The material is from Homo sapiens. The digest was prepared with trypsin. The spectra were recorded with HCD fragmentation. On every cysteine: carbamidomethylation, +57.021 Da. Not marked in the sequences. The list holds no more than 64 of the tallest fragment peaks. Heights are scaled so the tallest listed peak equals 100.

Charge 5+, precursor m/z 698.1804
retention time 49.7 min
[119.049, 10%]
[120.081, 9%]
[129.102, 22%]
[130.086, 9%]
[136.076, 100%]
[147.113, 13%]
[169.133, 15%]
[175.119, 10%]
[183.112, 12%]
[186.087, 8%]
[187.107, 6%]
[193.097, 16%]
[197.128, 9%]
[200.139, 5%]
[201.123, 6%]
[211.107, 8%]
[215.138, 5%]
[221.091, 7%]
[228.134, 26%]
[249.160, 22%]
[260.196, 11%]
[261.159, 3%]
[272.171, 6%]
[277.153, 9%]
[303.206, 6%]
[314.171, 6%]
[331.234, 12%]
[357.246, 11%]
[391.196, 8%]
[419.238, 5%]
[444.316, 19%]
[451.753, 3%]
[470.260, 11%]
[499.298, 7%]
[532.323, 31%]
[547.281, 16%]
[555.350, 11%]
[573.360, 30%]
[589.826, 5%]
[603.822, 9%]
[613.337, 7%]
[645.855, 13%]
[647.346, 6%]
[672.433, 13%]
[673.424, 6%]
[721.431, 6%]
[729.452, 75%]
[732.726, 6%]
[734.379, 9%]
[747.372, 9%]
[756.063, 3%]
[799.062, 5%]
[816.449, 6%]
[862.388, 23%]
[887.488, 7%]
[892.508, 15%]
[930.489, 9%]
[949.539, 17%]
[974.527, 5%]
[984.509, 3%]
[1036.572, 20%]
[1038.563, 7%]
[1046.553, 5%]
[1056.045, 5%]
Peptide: INYVFRHYIFNPRKEPVYLSGYGVELAIK as its M+1 isotope 0.90
Elemental formula: C167H249N41O41; Theoretical neutral mass: 3484.8660 Da; Bonds covered: 16 of 28; Protein match: UDP-glucose:glycoprotein glucosyltransferase 1 (UGGT1, Q9NYU2); Location: 223-251; Residues whose order the peaks leave open: I1-N2, V4-H7, F10-N11, P12-L19
Assignments:
immonium F: 120.081
y1-H2O: 129.102
y1-NH3: 130.086
immonium Y: 136.076
y1: 147.113
PV-CO internal: 169.133
LS-H2O internal: 183.112
GY-CO internal: 193.097
PV internal: 197.128
a2: 200.139
LS internal: 201.123
b2-NH3: 211.107
GY internal: 221.091
b2: 228.134
YI-CO internal: 249.160
y2: 260.196
IF internal: 261.159
YI internal: 277.153
ELA internal: 314.171
y3: 331.234
b3: 391.196
y4: 444.316
b8++: 547.281
y5-H2O: 555.350
y5: 573.360
b9++: 603.822
y6: 672.433
y7: 729.452
b11++: 734.379
y8: 892.508
b7: 930.489
y9: 949.539
y10: 1036.572